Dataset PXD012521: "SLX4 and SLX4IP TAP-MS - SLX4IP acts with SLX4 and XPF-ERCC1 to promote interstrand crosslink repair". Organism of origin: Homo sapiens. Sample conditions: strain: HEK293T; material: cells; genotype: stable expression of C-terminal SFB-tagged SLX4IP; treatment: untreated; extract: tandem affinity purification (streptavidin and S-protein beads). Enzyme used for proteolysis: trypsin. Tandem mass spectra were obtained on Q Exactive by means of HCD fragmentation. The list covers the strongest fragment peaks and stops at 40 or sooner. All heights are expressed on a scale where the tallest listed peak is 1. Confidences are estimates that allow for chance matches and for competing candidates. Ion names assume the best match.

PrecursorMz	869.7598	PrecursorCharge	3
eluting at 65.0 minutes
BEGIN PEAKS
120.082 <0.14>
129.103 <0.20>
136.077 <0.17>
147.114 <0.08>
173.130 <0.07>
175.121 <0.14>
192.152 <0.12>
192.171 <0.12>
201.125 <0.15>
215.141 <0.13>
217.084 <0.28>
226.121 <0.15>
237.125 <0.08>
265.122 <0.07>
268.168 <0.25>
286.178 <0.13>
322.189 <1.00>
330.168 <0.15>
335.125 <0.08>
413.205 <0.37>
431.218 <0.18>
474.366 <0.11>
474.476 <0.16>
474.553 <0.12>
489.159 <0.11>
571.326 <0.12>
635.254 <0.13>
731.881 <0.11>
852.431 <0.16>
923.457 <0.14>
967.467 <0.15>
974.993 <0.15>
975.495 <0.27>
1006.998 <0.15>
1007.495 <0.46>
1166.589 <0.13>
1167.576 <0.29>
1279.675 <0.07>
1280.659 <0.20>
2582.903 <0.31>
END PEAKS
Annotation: 175.121 y(1) +R, 322.189 y(2) +F, 852.431 y(7), 967.467 y(8) +D, 1167.576 y(10) +SI, 1280.659 y(11) +I, 1007.495 y(18)++, 217.084 b(2) +TD, 330.168 b(3) +I, 431.218 b(4) +T, 975.495 y(18)-CH4SO++, 413.205 b(4)-H2O, 173.130 internal-IS-CO, 201.125 internal-IS, 215.141 internal-IT, 226.121 internal-PAG, 237.125 internal-TY-CO, 265.122 internal-TY, 635.254 internal-PAGFM[Oxidation]D, 120.082 imm. F, 136.077 imm. Y
Peptide matches:
* TDITYPAGFM[Oxidation]DVISIDKTGEN[Deamidated]FR (confidence 0.85)
* anything else (confidence 0.15)
Mods: oxidation on M10 and deamidation on N21
Calculated mass: 2606.2210 Da
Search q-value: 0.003
Protein match: Small ribosomal subunit protein eS4, X isoform (RPS4X, P62701)
Protein positions: 78-100
Organism: Homo sapiens